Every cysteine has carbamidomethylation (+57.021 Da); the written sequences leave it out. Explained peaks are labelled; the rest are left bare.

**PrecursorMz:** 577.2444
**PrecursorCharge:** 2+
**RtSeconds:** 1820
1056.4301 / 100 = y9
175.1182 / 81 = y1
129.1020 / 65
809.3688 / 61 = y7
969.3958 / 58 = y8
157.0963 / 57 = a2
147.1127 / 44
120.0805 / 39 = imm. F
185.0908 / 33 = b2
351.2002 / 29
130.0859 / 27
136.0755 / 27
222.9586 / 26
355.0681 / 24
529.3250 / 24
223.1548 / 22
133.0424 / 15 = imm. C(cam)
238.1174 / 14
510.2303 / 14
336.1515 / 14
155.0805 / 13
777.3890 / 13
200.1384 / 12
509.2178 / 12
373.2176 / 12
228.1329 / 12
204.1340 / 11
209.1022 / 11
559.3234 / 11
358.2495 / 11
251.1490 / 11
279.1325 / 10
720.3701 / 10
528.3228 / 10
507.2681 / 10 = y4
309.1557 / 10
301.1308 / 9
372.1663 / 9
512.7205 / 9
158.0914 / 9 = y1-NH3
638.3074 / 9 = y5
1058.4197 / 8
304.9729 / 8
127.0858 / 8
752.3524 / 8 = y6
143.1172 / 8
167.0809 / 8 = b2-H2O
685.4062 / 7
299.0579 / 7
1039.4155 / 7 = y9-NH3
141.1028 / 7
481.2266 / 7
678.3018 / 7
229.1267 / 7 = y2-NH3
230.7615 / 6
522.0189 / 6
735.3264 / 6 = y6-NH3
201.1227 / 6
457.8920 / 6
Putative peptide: PSCGNMNFAR - confident
PTMs: only the fixed ones
Molecular formula: C46H72N16O15S2
Calculated monoisotopic mass: 1152.4804 Da
Precursor mass error: -5.4 ppm
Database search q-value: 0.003
Residues whose order the peaks leave open: N7-A9

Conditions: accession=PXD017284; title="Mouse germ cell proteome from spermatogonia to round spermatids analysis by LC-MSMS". Derived from Mus musculus. Sample conditions: material: male germ cells; fraction: fraction 4. The digesting enzyme was trypsin. Setup: Q Exactive HF, HCD.